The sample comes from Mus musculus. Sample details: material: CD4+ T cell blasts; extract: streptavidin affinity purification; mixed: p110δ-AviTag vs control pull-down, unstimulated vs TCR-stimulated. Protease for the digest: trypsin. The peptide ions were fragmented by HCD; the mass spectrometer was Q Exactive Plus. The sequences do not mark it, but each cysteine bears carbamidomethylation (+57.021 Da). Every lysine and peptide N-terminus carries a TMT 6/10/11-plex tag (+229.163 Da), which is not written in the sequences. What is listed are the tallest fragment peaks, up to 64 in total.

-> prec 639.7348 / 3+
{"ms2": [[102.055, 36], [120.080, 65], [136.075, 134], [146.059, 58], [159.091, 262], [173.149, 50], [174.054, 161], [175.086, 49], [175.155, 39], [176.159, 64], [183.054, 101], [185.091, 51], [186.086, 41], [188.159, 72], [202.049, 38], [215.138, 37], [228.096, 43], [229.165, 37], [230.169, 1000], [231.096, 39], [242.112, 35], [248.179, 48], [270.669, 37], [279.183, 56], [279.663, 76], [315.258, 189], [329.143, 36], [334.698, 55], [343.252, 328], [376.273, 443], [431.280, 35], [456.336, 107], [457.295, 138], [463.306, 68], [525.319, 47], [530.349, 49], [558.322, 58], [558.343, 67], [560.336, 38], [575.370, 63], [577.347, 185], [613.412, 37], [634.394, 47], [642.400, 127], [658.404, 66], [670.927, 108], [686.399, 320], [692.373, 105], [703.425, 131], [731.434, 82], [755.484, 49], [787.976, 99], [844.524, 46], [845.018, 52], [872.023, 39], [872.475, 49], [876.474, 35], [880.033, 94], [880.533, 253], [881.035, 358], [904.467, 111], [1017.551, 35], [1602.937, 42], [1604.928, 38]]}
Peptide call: LLGELLKDNSK (confidence 0.99)
PTMs: only the fixed ones | Formula: C78[13C]12H156N17[15N]3O24 | Precursor mass error: -4.7 ppm | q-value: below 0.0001 | Source protein: Transaldolase (Taldo1, Q93092) | Position in protein: 259-269 | Taxon: Mus musculus | Precursor neutral mass: 1916.183 Da | Stretches of unproven order: G3-E4
Explained peaks: 230.17 [tag ion]; 376.27 [y1]; 343.25 [b1]; 315.26 [a1]; 577.35 [y3]; 642.40 [b4]; 670.93 [b8++]; 456.34 [b2]; 692.37 [y4]; 787.98 [y10++]; 731.43 [y9++]; 463.31 [y2]; 755.48 [b5]; 525.32 [y5++]; 613.41 [b7++]; 102.06 [E immonium]